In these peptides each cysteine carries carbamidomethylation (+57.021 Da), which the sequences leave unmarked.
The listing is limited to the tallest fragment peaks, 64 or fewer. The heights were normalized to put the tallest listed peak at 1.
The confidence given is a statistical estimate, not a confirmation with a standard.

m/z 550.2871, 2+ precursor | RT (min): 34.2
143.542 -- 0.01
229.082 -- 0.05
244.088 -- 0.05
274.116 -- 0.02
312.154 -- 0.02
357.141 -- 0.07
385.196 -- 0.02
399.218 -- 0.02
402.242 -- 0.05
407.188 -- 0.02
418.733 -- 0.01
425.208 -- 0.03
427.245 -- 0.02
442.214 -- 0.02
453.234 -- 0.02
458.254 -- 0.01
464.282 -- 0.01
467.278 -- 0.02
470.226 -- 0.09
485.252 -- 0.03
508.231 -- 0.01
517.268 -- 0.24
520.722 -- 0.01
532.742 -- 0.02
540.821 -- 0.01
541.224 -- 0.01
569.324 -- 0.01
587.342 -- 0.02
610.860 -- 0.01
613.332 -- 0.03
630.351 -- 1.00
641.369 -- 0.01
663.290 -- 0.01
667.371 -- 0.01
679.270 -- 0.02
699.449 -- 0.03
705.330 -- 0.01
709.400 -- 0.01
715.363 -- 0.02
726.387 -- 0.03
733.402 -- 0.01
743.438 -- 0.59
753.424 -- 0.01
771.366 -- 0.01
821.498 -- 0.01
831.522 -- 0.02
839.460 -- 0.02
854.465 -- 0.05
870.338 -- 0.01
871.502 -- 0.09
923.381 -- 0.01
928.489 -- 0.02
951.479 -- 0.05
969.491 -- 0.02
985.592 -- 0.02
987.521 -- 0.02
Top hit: (ac)-ADQLLDQVR (confident, 99%)
PTMs: acetylation on the N-terminus | Formula: C46H78N14O17 | Calculated mass: 1098.5669 Da | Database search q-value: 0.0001 | Protein: Signal peptidase complex subunit 1 (PDIGIT_LOCUS6340, A0A9W4UEL5) | Measured neutral mass: 1098.560 Da
Peak assignments:
| m/z | ion |
|---|---|
| 229.082 | b2 |
| 357.141 | b3 |
| 402.242 | y3 |
| 427.245 | y7-H2O 2+ |
| 470.226 | b4 |
| 485.252 | y8-NH3 2+ |
| 517.268 | y4 |
| 613.332 | y5-NH3 |
| 630.351 | y5 |
| 743.438 | y6 |
| 854.465 | y7-NH3 |
| 871.502 | y7 |
| 969.491 | y8-NH3 |

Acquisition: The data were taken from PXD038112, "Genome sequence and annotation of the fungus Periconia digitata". Material from Periconia digitata was analysed. Conditions of this sample: strain: Y3 (CNCM I-4278); material: mycelium. The proteins were cleaved with trypsin. MS instrument: timsTOF Pro.